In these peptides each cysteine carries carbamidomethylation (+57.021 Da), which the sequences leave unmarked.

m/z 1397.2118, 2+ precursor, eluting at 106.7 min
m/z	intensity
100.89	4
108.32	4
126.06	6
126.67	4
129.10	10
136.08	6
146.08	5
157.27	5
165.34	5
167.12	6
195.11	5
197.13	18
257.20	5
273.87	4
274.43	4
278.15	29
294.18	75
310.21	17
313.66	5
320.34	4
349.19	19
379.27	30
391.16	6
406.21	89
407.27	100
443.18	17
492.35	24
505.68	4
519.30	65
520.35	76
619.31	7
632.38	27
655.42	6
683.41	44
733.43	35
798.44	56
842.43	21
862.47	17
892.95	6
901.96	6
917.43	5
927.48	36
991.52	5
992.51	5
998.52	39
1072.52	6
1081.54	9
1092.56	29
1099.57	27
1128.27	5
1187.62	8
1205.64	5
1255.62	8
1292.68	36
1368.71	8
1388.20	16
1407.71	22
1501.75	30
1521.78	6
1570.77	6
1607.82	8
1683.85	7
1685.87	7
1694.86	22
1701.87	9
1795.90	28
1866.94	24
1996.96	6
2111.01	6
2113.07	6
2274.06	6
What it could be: {"PPVILYDEATSSLDSITEETILGAMK": "99%"}
Modifications: none
Cleavages seen: 22 of 25
Species: Homo sapiens
Precursor neutral mass: 2792.409 Da
Residues the ladder does not order: S12-L13, M25-K26
Marked peaks: 278.15 is y(2), 349.19 is y(3), 406.21 is y(4), 519.30 is y(5), 632.38 is y(6), 733.43 is y(7), 862.47 is y(8), 991.52 is y(9), 1092.56 is y(10), 1205.64 is y(11), 1292.68 is y(12), 1407.71 is y(13), 1607.82 is y(15), 1694.86 is y(16), 1795.90 is y(17), 1866.94 is y(18), 2111.01 is y(20), 2274.06 is y(21), 195.11 is b(2), 294.18 is b(3), 407.27 is b(4), 520.35 is b(5), 683.41 is b(6), 798.44 is b(7), 927.48 is b(8), 998.52 is b(9), 1099.57 is b(10), 1501.75 is b(14), 1701.87 is b(16), 129.10 is y(1)-18, 1255.62 is b(12)-18, 1368.71 is b(13)-18, 1570.77 is b(15)-18, 1683.85 is b(16)-18, 167.12 is a(2), 379.27 is a(4), 492.35 is a(5), 655.42 is a(6), 1388.20 is precursor-18^2+, 197.13 is internal PV, 310.21 is internal PVI, 136.08 is Imm-Y

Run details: Sample species: Homo sapiens. Conditions of this sample: material: kidney tissue; method: LC-MS/MS, Q Exactive HF. Fragmentation type: HCD.